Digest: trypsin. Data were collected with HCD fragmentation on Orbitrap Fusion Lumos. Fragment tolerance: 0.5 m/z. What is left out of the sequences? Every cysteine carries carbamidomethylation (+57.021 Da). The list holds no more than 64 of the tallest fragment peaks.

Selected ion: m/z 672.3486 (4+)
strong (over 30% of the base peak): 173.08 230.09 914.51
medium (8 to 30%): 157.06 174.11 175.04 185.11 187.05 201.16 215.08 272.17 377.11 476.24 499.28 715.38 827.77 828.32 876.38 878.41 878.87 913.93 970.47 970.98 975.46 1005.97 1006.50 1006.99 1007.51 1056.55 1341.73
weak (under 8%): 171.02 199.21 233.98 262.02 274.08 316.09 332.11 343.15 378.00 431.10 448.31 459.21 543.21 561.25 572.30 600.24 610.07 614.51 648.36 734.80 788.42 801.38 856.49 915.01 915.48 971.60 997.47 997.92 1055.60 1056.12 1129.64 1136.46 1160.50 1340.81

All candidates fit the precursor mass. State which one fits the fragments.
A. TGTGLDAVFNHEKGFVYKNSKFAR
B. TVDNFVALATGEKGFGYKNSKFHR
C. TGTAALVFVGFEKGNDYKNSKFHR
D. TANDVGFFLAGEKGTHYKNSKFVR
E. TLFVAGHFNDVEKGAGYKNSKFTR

Choice B, TVDNFVALATGEKGFGYKNSKFHR.

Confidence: 99%
Peak identities:
m/z 157.06: y1-H2O or y2 2+
m/z 173.08: a2
m/z 175.04: y1
m/z 201.16: b2
m/z 230.09: y3 2+
m/z 316.09: b3
m/z 459.21: y3
m/z 648.36: a6
m/z 734.80: y12 2+
m/z 788.42: y6
m/z 828.32: y14 2+
m/z 878.41: y15 2+
m/z 913.93: y16 2+
m/z 970.98: y17 2+
m/z 1006.50: y18 2+
m/z 1006.99: b19 2+
m/z 1055.60: y19 2+
m/z 1136.46: y9
m/z 1340.81: y11